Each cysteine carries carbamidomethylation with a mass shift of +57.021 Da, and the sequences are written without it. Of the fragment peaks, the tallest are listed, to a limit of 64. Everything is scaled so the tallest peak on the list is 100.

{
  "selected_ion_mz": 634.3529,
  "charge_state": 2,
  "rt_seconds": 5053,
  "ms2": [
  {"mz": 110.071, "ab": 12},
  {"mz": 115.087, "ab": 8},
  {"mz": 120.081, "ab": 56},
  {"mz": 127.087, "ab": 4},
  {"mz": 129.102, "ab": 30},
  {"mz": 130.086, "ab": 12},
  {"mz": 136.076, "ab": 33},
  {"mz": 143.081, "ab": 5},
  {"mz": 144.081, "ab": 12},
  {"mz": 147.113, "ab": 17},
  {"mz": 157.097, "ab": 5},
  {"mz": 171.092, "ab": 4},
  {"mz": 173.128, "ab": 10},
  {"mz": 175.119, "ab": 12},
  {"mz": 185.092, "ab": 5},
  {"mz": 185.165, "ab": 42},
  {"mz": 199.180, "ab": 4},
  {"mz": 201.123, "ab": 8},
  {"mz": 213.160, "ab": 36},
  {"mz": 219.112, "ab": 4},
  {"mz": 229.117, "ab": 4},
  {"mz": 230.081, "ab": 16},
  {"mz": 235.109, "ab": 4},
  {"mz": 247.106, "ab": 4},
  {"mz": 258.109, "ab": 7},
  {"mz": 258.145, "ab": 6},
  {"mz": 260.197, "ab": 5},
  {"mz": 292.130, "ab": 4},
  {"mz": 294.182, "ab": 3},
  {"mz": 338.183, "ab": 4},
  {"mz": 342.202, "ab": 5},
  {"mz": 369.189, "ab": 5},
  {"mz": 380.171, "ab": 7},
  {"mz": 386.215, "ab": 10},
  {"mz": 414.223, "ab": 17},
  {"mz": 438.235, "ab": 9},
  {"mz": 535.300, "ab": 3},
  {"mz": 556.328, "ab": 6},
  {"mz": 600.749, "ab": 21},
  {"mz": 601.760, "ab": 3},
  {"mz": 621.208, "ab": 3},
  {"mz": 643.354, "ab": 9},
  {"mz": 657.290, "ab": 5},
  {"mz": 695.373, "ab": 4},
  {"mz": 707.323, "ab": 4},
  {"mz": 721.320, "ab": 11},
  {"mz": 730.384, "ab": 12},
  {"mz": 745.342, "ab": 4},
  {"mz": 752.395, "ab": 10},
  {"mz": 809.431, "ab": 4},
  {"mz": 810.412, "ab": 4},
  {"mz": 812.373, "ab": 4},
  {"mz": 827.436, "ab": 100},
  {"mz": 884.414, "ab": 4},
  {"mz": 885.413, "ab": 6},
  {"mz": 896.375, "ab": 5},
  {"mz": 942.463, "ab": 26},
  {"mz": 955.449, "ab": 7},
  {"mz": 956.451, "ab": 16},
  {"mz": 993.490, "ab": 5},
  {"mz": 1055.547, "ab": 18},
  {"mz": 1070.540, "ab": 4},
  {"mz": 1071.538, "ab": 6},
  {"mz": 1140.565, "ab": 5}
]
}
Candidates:
1. VLIDPSSGLPNR: firm
PTMs: none; Formula: C55H94N16O18; Calculated monoisotopic mass: 1266.6932 Da; Error: -1.5 ppm; Share of listed intensity explained: 44%; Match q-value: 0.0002; Protein: Proteasome inhibitor PI31 subunit (Psmf1, Q8BHL8); Taxon: Mus musculus; Stretches of unproven order: V1-L2, S7-L9, P10-N11
Assignments: 827.436 [y8], 185.165 [a2], 213.160 [b2], 942.463 [y9], 1055.547 [y10], 414.223 [y8++], 730.384 [y7], 175.119 [y1], 386.215 [y3], 643.354 [y6], 201.123 [internal-ID-CO], 258.145 [internal-SGL], 369.189 [y3-NH3], 342.202 [internal-LID], 157.097 [internal-PS-CO], 185.092 [internal-PS], 809.431 [y8-H2O], 229.117 [internal-ID], 810.412 [y8-NH3]

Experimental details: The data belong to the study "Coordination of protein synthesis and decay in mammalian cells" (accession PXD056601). Material from Mus musculus was analysed. Cleavage enzyme: trypsin. Peptides were fragmented with HCD and the spectra were recorded on Orbitrap Exploris 480.